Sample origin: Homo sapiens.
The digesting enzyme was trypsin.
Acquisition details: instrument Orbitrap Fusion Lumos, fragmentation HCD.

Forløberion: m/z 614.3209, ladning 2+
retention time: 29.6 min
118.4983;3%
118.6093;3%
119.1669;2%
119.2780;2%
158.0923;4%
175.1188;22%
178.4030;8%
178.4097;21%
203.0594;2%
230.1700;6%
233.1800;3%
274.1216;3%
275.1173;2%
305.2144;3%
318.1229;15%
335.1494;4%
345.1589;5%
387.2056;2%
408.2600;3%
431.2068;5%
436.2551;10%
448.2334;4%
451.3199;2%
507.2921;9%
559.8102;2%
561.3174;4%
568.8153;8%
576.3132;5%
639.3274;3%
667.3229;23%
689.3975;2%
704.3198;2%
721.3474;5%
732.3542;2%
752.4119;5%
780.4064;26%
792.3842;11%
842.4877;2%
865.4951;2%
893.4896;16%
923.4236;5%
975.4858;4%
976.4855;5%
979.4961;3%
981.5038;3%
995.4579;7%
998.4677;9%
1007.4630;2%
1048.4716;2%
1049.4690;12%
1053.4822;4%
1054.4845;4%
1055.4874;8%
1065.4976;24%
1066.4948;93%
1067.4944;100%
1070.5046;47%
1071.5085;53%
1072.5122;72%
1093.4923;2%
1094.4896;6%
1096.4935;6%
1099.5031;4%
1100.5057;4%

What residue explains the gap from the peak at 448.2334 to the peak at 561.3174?
Difference 113.0840, in line with leucine or isoleucine (L/I) (residue mass 113.0841).

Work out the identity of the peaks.
158.0923 [y1-NH3] | 175.1188 [y1] | 305.2144 [intact tag] | 318.1229 [y2-NH3] | 335.1494 [y2] | 345.1589 [internal AC[+57.0215]L] | 387.2056 [internal C[+57.0215]LL] | 408.2600 [a1] | 431.2068 [y3-NH3] | 436.2551 [b1] | 448.2334 [y3] | 507.2921 [b2] | 561.3174 [y4] | 639.3274 [a3] | 667.3229 [b3] | 704.3198 [y5-NH3] | 721.3474 [y5] | 752.4119 [a4] | 780.4064 [b4] | 792.3842 [y6] | 865.4951 [a5] | 893.4896 [b5]

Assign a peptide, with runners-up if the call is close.
[+304.2071]-MAC[+57.0215]LLC[+57.0215]R - 0.99

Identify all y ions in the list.
y1, y2, y3, y4, y5 and y6.

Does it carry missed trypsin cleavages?
No.

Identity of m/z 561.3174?
The m/z 561.3174 peak is y4, meaning the last 4 residues (LLCR), charge 1+.